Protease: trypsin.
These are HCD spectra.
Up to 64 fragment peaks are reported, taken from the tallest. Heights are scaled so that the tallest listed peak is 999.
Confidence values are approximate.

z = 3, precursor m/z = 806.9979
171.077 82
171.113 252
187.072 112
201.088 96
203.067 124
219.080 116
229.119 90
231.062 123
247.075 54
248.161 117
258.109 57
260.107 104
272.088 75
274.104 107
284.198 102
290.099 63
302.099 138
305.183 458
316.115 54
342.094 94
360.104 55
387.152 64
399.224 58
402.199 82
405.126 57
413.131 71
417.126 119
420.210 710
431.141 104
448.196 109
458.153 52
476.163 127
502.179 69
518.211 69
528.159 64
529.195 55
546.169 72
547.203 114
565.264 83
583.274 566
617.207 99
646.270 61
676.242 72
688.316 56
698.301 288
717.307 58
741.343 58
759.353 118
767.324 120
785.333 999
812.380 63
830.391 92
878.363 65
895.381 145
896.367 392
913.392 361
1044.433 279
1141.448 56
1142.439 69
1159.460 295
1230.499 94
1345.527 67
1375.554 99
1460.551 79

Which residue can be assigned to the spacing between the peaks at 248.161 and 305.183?
The residue mass of glycine (G) is 57.021, which matches the gap of 57.022.

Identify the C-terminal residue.
The residue is lysine (K).

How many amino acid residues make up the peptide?
Peptide length = 23 residues.

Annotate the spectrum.
y7 (785.333), y4 (420.210), y5 (583.274), y3 (305.183), y8-NH3 (896.367), y8 (913.392), y10 (1159.460), y6 (698.301), y9 (1044.433), b2 (171.113), y8-H2O (895.381), internal DDA (302.099), internal DS (203.067), internal DD (231.062), y7-H2O (767.324), internal DDAD (417.126), b8 (759.353), y2 (248.161), internal DM-CO (219.080), internal DA (187.072), y8-H2O^2 (448.196), internal SDA (274.104), internal AEDD (431.141), internal MQ (260.107), b3 (284.198), b14 (1375.554), internal AE (201.088), internal EDD-H2O (342.094), y11 (1230.499), b9 (830.391), internal ID (229.119), y5-H2O (565.264), y4-H2O (402.199), y13 (1460.551), internal DSS-H2O (272.088), y10-NH3 (1142.439), y12 (1345.527), internal DAAE (387.152), internal DSS (290.099), b9-H2O (812.380), b8-H2O (741.343), b4 (399.224), internal DSSD (405.126), internal DAA (258.109), b7 (688.316), y10-H2O (1141.448), internal EDD (360.104), internal AED (316.115), internal DM (247.075)

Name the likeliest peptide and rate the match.
1. GIIDSSDAAEDDADMQSDYN(deam)GTK (near certain, 99%)

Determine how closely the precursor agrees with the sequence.
Error in ppm: +2.7 (calculated m/z 806.9957).

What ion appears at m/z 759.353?
At m/z 759.353 the ion is b8, which denotes the first 8 residues (GIIDSSDA), charge 1+.

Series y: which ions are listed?
y2, y3, y4, y5, y6, y7, y8, y9, y10, y11, y12 and y13.

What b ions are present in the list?
b2, b3, b4, b7, b8, b9 and b14.